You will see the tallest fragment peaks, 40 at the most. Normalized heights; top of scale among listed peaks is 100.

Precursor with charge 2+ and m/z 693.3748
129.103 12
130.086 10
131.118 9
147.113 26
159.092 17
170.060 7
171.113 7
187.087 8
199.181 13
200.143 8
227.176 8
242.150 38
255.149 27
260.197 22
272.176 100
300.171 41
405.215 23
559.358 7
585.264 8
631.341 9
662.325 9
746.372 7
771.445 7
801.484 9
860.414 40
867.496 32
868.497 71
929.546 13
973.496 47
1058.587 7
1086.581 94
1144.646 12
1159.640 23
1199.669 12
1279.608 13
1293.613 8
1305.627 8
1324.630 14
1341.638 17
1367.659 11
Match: WILLNDNQLEK
Confidence: more likely than not
Could also be: WILLNDNQIEK (less likely)
I/L variants: identical fragment masses.
Neutral mass: 1384.735 Da
Peak annotations (top candidate):
147.113	y1
631.341	y5
746.372	y6
860.414	y7
973.496	y8
1086.581	y9
1199.669	y10
300.171	b2
129.103	y1-18
130.086	y1-17
272.176	a2
199.181	IL-28 internal
227.176	IL internal
242.150	QL internal
159.092	W immonium

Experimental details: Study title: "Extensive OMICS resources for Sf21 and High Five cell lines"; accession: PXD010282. Species in the dataset: Spodoptera frugiperda and Trichoplusia ni. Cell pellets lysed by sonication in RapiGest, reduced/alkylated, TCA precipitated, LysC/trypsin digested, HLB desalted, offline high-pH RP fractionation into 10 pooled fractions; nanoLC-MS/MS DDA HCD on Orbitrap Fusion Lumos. Sample details: strain: High Five; material: cells; extract: tryptic peptides, high pH reversed-phase prefractionated; method: MaxQuant Andromeda peak list, HCD FTMS. The protease here was trypsin. The peak lists were processed by MaxQuant, which moves fragments of known charge to their 1+ m/z.